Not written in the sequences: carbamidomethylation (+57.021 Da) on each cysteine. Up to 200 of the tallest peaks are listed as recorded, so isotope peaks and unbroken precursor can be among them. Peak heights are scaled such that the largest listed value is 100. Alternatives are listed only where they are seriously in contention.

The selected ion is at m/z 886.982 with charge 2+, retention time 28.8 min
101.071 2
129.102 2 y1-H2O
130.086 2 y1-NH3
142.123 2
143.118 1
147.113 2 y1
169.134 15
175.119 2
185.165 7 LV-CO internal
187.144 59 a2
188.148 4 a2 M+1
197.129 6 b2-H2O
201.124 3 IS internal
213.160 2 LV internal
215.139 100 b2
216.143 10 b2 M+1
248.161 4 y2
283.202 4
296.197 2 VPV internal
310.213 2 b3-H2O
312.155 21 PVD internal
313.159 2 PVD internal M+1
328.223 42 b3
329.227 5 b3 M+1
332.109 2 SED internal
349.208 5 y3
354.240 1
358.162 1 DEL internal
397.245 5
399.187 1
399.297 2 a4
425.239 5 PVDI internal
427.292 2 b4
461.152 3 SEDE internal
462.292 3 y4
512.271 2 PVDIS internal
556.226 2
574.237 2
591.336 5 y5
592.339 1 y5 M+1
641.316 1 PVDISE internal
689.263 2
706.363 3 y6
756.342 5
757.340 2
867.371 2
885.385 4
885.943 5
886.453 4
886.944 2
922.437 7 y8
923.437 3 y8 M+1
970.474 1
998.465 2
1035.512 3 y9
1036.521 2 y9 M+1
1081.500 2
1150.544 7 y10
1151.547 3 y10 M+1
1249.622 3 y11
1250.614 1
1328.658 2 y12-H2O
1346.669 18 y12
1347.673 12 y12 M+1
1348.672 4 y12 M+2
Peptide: TILVPVDISEDELTTK - 99%
Formula: C78H133N17O29
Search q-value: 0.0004
Measured neutral mass: 1771.949 Da
Order not shown by the fragments: T1-I2, S9-E10

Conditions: For digestion, trypsin was used. Which instrument? Q Exactive.